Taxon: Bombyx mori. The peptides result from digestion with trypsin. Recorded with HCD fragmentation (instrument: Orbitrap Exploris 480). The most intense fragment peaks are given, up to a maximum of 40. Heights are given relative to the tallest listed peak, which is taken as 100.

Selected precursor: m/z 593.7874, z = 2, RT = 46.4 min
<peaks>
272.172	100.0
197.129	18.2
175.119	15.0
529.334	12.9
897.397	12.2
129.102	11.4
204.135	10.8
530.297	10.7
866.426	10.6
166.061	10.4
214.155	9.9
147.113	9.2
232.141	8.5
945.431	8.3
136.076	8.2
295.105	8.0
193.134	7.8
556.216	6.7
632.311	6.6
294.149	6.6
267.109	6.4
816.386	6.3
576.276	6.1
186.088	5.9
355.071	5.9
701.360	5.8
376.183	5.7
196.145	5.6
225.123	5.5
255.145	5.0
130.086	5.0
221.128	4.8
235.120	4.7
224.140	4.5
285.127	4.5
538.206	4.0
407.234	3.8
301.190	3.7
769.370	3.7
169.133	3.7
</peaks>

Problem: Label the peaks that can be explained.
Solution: 175.119 y(1) | 272.172 y(2) | 701.360 y(6) | 816.386 y(7) | 945.431 y(8) | 255.145 y(2)-NH3 | 224.140 b(2)-H2O | 225.123 b(2)-NH3 | 897.397 b(8)-H2O | 214.155 a(2)

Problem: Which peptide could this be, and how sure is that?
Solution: QLEDSNLDPR - very high

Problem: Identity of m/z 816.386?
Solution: You are looking at y(7) at m/z 816.386, which corresponds to the last 7 residues (DSNLDPR), charge 1+.

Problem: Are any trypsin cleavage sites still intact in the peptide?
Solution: No missed sites.